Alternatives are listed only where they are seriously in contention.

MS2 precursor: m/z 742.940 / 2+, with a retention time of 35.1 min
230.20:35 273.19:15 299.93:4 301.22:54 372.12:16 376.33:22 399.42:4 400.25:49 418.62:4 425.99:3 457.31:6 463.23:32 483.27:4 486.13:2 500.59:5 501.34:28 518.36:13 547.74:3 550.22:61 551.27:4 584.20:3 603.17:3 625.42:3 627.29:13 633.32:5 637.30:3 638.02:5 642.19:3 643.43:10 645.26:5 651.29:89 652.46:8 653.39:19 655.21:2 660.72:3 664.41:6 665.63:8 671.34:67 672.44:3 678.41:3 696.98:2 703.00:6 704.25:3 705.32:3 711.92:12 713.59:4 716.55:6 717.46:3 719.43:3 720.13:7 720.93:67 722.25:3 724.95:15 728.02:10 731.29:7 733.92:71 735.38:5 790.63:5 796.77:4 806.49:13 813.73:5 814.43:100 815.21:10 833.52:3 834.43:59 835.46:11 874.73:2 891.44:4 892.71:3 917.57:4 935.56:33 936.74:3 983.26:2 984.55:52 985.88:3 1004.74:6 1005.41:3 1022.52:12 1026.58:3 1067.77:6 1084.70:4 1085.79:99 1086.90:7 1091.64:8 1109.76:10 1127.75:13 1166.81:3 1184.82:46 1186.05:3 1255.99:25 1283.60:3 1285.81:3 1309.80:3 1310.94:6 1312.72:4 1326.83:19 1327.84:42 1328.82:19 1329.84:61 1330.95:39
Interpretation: [+229.1629]-AVTK[+42.0106]YTSSK[+229.1629]
Certainty: firm
Alternatives: nothing close
Theoretical neutral mass: 1483.8652 Da
Share of listed intensity explained: 63%
Cleavages seen: 8 of 8
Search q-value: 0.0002
Observed mass: 1483.865 Da
Stretches of unproven order: none
Annotation: y5 814.43, y7 1085.79, y4 651.29, precursor-H2O++ 733.92, b4 671.34, y3 550.22, b5 834.43, b1 301.22, y6 984.55, b2 400.25, y8 1184.82, b6 935.56, y2 463.23, b3 501.34, y1 376.33, b4-H2O 653.39, a2 372.12, a1 273.19, a5 806.49, b7 1022.52, b5 iso1 835.46, a4 643.43, b8 1109.76, y4 iso1 652.46, b8-H2O 1091.64, y7 iso1 1086.90, y4-H2O 633.32, y3 iso1 551.27, b3-H2O 483.27, b6-H2O 917.57, b4 iso1 672.44, b6 iso1 936.74

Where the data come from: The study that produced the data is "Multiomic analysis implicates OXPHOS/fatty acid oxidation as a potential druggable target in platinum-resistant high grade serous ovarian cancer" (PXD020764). Species of origin: Homo sapiens. Paired high grade serous ovarian cancer cell lines taken from three patients before and after acquiring platinum resistance were treated with carboplatin (8 and 24 hours) or vehicle, in biological triplicate, and profiled by multiomics to find pathways linked to resistance. These runs are the acetylome of the cell lines, multiplexed as six TMT-10plex groups, each with a pooled bridge channel. Sample conditions: material: cells; health: high grade serous ovarian cancer; extract: acetyl-lysine peptide enrichment (acetylome); multiplexed conditions: cell line pairs (platinum-sensitive and resistant), carboplatin 8 h, 24 h or vehicle, plus bridge channel. enzyme=trypsin. Instrument: Orbitrap Fusion (fragmentation by CID). MS2 resolution: low (0.5 m/z tolerance).